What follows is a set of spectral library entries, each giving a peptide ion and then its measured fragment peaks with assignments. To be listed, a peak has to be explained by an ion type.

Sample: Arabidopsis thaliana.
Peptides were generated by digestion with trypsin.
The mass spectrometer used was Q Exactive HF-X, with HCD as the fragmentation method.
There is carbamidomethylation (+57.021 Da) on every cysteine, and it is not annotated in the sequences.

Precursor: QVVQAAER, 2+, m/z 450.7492
101.071=24 <a1>
102.055=19 <imm E>
112.087=18 <imm R-NH3>
158.092=22 <y1-NH3>
175.119=100 <y1>
200.139=33 <a2>
210.124=20 <b2-H2O>
228.134=25 <b2>
304.160=14 <y2>
327.202=33 <b3>
375.199=15 <y3>
441.740=38 <parent-H2O^2>
446.235=44 <y4>
557.267=25 <y5-NH3>
574.296=46 <y5>
673.363=70 <y6>
Match probability: 0.99

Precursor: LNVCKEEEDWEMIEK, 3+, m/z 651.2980
102.055=50 <imm E>
104.053=19 <imm M>
129.102=84 <y1-H2O>
130.087=24 <y1-NH3>
133.043=23 <imm C(cam)>
147.113=52 <y1>
159.092=56 <imm W>
200.139=27 <a2>
211.108=31 <b2-NH3>
228.134=100 <b2>
258.145=30 <y2-H2O>
276.155=23 <y2>
389.240=25 <y3>
520.281=23 <y4>
649.327=24 <y5>
835.407=21 <y6>
1337.553=18 <y10>
Match probability: 0.99

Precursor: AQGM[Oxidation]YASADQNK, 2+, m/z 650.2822
101.071=28 <imm Q>
129.102=64 <y1-H2O>
136.076=100 <imm Y>
147.112=22 <y1>
172.108=39 <a2>
182.092=24 <b2-H2O>
183.077=84 <b2-NH3>
200.103=96 <b2>
257.125=68 <b3>
261.156=42 <y2>
372.190=38 <y3-NH3>
504.245=34 <y4>
575.278=33 <y5>
662.310=89 <y6>
732.328=26 <b8-CH4SO>
733.347=87 <y7>
896.411=73 <y8>
1036.471=59 <y10-CH4SO>
Match probability: 0.90

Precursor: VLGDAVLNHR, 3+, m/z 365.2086
110.072=26 <imm H>
112.087=15 <imm R-NH3>
158.093=16 <y1-NH3>
175.119=91 <y1>
185.165=76 <a2>
213.160=12 <b2>
244.093=54 <int GDA>
286.140=24 <int LGD>
312.178=43 <y2>
319.690=12 <y5^2>
343.159=16 <int GDAV>
426.220=49 <y3>
522.278=12 <y4-NH3>
539.305=100 <y4>
638.374=29 <y5>
709.411=19 <y6>
881.460=13 <y8>
Match probability: 0.99

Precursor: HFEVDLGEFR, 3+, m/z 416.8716
102.055=10 <imm E>
110.072=40 <imm H>
112.087=5 <imm R-NH3>
120.081=37 <imm F>
158.093=17 <y1-NH3>
159.076=8 <int GE-CO>
175.119=47 <y1>
187.071=8 <int GE>
217.114=5 <y3-H2O^2>
249.122=7 <int FE-CO>
257.141=27 <a2>
277.117=12 <int FE>
285.134=68 <b2>
305.161=17 <y2-NH3>
322.187=80 <y2>
396.166=43 <b3-H2O>
414.177=36 <b3>
433.219=7 <y3-H2O>
451.230=18 <y3>
485.251=6 <a4>
490.241=5 <y4-H2O>
508.251=100 <y4>
513.246=23 <b4>
610.265=5 <b5-H2O>
621.336=19 <y5>
628.273=58 <b5>
Match probability: 0.99

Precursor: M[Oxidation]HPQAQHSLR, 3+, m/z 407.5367
101.071=3 <imm Q>
110.071=100 <imm H>
158.092=2 <y1-NH3>
175.119=11 <y1>
198.124=4 <int PQ-CO>
221.103=17 <b2-CH4SO>
226.119=7 <int PQ>
256.650=3 <y4^2>
257.110=2 <a2>
285.101=5 <b2>
288.203=2 <y2>
375.234=7 <y3>
411.716=3 <y7-NH3^2>
425.216=2 <int PQAQ>
460.243=2 <y8-NH3^2>
468.753=12 <y8^2>
512.294=7 <y4>
640.355=3 <y5>
711.388=10 <y6>
839.446=4 <y7>
Match probability: 0.99